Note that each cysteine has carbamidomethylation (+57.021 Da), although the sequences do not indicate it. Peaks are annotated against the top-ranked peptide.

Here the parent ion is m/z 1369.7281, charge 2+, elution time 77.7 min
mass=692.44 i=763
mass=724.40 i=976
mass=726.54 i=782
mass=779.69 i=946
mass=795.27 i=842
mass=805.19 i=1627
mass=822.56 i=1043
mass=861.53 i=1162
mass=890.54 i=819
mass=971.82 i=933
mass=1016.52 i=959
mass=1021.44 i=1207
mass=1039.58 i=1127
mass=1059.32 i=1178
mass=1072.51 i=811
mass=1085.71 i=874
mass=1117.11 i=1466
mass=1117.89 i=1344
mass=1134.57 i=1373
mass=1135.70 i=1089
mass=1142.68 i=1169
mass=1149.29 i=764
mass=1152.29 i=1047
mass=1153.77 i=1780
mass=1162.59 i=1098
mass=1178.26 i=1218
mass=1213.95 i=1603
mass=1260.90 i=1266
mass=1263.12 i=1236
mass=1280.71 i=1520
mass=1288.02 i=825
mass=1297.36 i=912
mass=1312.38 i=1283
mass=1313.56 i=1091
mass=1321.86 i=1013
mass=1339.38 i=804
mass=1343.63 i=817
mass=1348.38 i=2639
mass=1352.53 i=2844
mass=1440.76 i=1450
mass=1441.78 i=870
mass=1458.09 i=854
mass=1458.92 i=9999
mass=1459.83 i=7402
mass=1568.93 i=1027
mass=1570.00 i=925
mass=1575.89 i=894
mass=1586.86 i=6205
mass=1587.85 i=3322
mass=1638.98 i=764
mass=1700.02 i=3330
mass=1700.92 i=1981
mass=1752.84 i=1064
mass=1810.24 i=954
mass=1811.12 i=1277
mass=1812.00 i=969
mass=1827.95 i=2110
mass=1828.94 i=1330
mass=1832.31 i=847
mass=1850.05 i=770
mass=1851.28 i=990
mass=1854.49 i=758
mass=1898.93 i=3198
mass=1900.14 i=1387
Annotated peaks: 726.54 y6 | 1260.90 y11 | 1458.92 y13 +PT | 1586.86 y14 +K | 1700.02 y15 +I | 1827.95 y16 +Q | 1898.93 y17 +A | 1039.58 b11 | 1280.71 b13 +IK | 1850.05 b19 | 1343.63 y12-H2O | 1440.76 y13-H2O | 1568.93 y14-H2O | 724.40 b8-NH3 | 822.56 b9-H2O | 1134.57 b12-H2O | 1575.89 b16-NH3 | 1441.78 y13-H2O isotope | 1459.83 y13 isotope | 1570.00 y14-H2O isotope | 1587.85 y14 isotope | 1700.92 y15 isotope | 1828.94 y16 isotope
Hits:
1. LTVAANNGVAQIKPTNSGLYTTVYDK (prob. 90%)
Modifications: none; Chemical formula: C121H196N32O40; Theoretical neutral mass: 2737.4287 Da; Precursor mass error: +4.7 ppm; Explained intensity: 53%; Bond coverage: 8 of 25; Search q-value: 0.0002; Order taken from the database: L1-V9, P14-T15, N16-L19, T21-K26

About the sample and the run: Sample: Staphylococcus aureus subsp. aureus str. Newman. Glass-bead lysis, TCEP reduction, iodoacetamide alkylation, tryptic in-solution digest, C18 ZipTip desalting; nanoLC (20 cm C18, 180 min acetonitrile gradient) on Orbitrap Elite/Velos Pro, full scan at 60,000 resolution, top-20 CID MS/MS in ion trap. Protease: trypsin. The spectra were recorded with CID fragmentation. MS2 resolution: low (0.5 m/z tolerance).